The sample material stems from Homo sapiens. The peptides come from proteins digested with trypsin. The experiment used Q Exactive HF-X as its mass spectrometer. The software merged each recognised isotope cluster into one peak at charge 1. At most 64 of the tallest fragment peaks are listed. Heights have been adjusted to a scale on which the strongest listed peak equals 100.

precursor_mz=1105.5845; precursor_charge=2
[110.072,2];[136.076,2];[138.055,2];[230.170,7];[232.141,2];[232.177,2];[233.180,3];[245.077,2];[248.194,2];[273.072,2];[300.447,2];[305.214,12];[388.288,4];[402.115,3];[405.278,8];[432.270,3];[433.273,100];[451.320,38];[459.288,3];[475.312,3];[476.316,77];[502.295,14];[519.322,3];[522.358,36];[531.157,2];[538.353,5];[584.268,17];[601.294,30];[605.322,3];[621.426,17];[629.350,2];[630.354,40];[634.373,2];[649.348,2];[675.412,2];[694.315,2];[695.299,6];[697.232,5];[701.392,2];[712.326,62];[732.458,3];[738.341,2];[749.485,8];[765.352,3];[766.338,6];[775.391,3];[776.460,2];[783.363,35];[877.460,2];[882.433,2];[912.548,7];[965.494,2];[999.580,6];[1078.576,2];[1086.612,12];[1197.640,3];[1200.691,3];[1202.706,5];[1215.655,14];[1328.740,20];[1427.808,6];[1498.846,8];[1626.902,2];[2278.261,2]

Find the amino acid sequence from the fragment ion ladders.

The precursor sits at m/z 1105.5845 with charge 2+, so the neutral mass is 2209.154 Da.

Take water plus a proton (19.018) as the start and read the y series from the C-terminus:
y1 451.320: +432.302 = K(+304.21)
y2 522.358: +71.038 = A
y3 621.426: +99.068 = V
y4 749.485: +128.059 = Q
y5 912.548: +163.063 = Y
y6 999.580: +87.032 = S
y7 1086.612: +87.032 = S
y8 1215.655: +129.043 = E
y9 1328.740: +113.085 = L/I
y10 1427.808: +99.068 = V
y11 1498.846: +71.038 = A
y12 1626.902: +128.056 = Q
End of the y ladder to MH+: 583.26 = an unread stretch

Reading from the N-terminal end, the b series starts at a proton (1.007):
b1 433.273: +432.266 = Q with the terminal +304.21
b2 584.268: +150.995 = C(+47.98)
b3 712.326: +128.058 = Q
b4 783.363: +71.037 = A
b5 882.433: +99.070 = V

The spectrum matches (+304.21)-QC(+47.98)QAVIESSYQVAK(+304.21), whose calculated mass is 2209.155 Da. The masses do not tell L from I, so that choice is not read from the ladders.

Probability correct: 90%
Ions assigned: 451.320 [y1] | 522.358 [y2] | 621.426 [y3] | 749.485 [y4] | 912.548 [y5] | 999.580 [y6] | 1086.612 [y7] | 1215.655 [y8] | 1328.740 [y9] | 1427.808 [y10] | 1498.846 [y11] | 1626.902 [y12] | 433.273 [b1] | 584.268 [b2] | 712.326 [b3] | 783.363 [b4] | 882.433 [b5] | 732.458 [y4-NH3] | 1197.640 [y8-H2O] | 694.315 [b3-H2O] | 695.299 [b3-NH3] | 765.352 [b4-H2O] | 766.338 [b4-NH3] | 405.278 [a1] | 136.076 [imm(Y)] | 305.214 [cleaved tag]